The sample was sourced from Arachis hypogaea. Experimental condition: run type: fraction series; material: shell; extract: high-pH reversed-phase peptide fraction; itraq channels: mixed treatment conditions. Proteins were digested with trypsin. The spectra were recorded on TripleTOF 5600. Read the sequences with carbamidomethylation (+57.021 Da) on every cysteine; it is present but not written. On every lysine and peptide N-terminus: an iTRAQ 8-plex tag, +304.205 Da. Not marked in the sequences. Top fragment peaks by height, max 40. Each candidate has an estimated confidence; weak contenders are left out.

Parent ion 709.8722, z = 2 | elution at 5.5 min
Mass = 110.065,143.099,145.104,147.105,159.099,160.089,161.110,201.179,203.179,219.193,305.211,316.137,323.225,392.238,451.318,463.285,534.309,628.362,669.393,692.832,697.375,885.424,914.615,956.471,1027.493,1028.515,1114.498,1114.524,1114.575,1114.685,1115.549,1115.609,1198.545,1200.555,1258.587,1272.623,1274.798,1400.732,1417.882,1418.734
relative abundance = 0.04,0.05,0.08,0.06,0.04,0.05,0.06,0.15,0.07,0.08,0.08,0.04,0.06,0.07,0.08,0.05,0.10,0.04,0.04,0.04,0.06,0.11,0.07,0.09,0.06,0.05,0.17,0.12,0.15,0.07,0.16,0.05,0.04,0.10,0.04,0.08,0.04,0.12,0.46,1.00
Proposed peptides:
* SAAYYQQGAR (probable)
Formula: C55[13C]7H95N18[15N]O19 | Monoisotopic mass: 1417.7257 Da | Error: +2.9 ppm | Explained intensity: 37% | Observed mass: 1417.730 Da
Marked peaks:
y7: 885.42
y8: 956.47
y9: 1027.49
b1: 392.24
b2: 463.29
b3: 534.31
b4: 697.38
prec: 1418.73
whole tag: 305.21